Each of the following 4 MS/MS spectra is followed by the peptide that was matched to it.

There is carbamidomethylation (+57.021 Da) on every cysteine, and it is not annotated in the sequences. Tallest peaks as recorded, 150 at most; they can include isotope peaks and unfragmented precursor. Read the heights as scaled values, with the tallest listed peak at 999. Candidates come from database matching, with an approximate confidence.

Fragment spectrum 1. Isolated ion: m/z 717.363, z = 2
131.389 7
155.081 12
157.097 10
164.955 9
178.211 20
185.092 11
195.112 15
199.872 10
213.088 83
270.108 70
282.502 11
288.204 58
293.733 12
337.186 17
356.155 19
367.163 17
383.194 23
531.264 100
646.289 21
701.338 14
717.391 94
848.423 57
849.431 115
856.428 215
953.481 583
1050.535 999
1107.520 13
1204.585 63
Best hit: IGPDPPPIDGANNR with an M+1 precursor (probable)
Matched peaks: 155.081 int GP | 185.092 int PD-CO | 195.112 int PP | 213.088 int PD | 270.108 int GPD | 367.163 int GPDP | 383.194 b4 | 531.264 y5 | 646.289 y6 | 856.428 y8 | 953.481 y9 | 1050.535 y10

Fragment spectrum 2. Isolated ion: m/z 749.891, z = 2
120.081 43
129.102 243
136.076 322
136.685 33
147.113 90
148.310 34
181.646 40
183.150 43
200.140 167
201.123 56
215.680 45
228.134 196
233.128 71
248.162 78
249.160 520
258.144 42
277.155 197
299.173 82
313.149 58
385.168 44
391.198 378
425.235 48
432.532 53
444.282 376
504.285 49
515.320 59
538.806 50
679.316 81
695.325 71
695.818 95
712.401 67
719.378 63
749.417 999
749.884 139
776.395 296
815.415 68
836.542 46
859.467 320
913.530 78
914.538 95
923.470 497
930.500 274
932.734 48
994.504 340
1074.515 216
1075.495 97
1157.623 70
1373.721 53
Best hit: YINLAFGGM[+15.9949]APVTK with an M+1 precursor (secure)
Matched peaks: 120.081 F immonium | 129.102 y1-H2O | 136.076 Y immonium | 147.113 y1 | 200.140 int IN-CO | 201.123 int VT | 228.134 int IN | 248.162 y2 | 249.160 a2 | 277.155 b2 | 299.173 int NLA | 391.198 b3 | 444.282 y4 | 504.285 b4 | 515.320 y5 | 712.401 y8-CH4SO | 719.378 y7 | 776.395 y8 | 859.467 y9-CH4SO | 923.470 y9 | 930.500 y10-CH4SO | 994.504 y10

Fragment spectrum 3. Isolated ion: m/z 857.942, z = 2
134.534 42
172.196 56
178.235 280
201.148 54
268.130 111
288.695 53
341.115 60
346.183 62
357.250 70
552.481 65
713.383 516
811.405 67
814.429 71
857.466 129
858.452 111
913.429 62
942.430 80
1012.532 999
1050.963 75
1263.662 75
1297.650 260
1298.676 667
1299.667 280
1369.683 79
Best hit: SSLGAPSTPTTPSGDPLK with an M+2 precursor (probable)
Matched peaks: 357.250 y3 | 713.383 y7 | 814.429 y8 | 1012.532 y10 | 1297.650 y13

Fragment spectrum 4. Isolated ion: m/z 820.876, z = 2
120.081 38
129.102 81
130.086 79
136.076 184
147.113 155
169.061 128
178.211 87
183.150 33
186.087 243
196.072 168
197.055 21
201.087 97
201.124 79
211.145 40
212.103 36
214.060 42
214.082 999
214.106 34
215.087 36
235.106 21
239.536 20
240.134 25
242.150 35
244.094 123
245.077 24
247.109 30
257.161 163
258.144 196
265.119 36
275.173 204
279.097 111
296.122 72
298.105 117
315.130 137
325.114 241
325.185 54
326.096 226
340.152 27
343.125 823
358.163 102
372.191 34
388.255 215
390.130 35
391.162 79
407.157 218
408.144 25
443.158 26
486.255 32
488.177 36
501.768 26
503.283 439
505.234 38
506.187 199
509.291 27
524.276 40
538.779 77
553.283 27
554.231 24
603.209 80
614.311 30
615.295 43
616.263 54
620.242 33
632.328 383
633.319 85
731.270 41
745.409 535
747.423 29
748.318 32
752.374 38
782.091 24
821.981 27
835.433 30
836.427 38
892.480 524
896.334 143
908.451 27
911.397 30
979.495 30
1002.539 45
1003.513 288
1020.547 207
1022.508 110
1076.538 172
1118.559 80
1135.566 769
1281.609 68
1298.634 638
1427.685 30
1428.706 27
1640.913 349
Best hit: [+27.9949]-NAEYDQFLEDLQK (probable)
Matched peaks: 120.081 F immonium | 129.102 y1-H2O | 130.086 y1-NH3 | 136.076 Y immonium | 147.113 y1 | 186.087 a2 | 196.072 b2-H2O | 197.055 b2-NH3 | 201.087 int AE | 214.082 b2 | 215.087 b2 iso1 | 242.150 int LQ | 244.094 int DQ | 245.077 int ED | 257.161 y2-H2O | 258.144 y2-NH3 | 275.173 y2 | 279.097 int YD | 315.130 a3 | 325.114 b3-H2O | 326.096 b3-NH3 | 340.152 int LED-H2O | 343.125 b3 | 358.163 int LED | 388.255 y3 | 390.130 int EYD-H2O | 391.162 int DQF | 407.157 int YDQ | 408.144 int EYD | 486.255 y4-NH3 | 488.177 b4-H2O | 501.768 y8-H2O 2+ | 503.283 y4 | 505.234 int FLED | 506.187 b4 | 603.209 b5-H2O | 614.311 y5-H2O | 615.295 y5-NH3 | 632.328 y5 | 731.270 b6-H2O | 745.409 y6 | 892.480 y7 | 896.334 b7 | 1002.539 y8-H2O | 1003.513 y8-NH3 | 1020.547 y8 | 1135.566 y9 | 1281.609 y10-NH3 | 1298.634 y10 | 1427.685 y11

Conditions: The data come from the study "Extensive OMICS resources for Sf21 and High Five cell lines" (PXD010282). Organisms in this study: Spodoptera frugiperda and Trichoplusia ni. Digestion protease: trypsin. Peaks come from MaxQuant's processed lists, in which most multiply charged fragments are given as 1+.